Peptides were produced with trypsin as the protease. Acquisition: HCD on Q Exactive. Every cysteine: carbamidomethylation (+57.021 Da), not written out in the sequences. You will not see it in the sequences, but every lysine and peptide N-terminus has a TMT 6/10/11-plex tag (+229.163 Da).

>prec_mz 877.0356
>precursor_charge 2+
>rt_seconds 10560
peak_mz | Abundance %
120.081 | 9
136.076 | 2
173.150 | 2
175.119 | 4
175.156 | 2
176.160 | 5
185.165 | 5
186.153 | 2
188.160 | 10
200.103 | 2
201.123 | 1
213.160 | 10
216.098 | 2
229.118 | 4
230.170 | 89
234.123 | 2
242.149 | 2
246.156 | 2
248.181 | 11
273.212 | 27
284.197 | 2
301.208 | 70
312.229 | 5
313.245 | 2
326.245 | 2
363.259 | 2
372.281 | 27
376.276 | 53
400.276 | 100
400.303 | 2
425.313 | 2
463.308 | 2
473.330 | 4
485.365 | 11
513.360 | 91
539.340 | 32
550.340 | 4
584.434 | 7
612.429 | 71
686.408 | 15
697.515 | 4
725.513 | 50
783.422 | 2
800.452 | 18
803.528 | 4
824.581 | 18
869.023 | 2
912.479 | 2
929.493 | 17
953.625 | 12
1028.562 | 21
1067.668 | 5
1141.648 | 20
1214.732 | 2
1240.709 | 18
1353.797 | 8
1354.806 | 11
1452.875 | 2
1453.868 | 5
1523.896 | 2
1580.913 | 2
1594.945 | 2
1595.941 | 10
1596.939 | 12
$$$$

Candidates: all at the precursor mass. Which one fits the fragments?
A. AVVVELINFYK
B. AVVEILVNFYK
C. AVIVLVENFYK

C fits best. Matched ions (b and y): 11 for A, 11 for B and 19 for C.

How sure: near certain
Identified fragments:
- immonium F, 120.08
- immonium Y, 136.08
- VI-CO internal, 185.17
- VE-CO internal, 201.12
- VI internal, 213.16
- VE internal, 229.12
- intact tag, 230.17
- a1, 273.21
- b1, 301.21
- VIV internal, 312.23
- IVL internal, 326.25
- a2, 372.28
- y1, 376.28
- b2, 400.28
- VIVL internal, 425.31
- a3, 485.37
- b3, 513.36
- y2, 539.34
- a4, 584.43
- b4, 612.43
- y3, 686.41
- a5, 697.52
- b5, 725.51
- y4-NH3, 783.42
- y4, 800.45
- b6, 824.58
- y5, 929.49
- b7, 953.63
- y6, 1028.56
- b8, 1067.67
- y7, 1141.65
- b9, 1214.73
- y8, 1240.71
- y9, 1353.80
- y9 M+1, 1354.81
- y10, 1452.88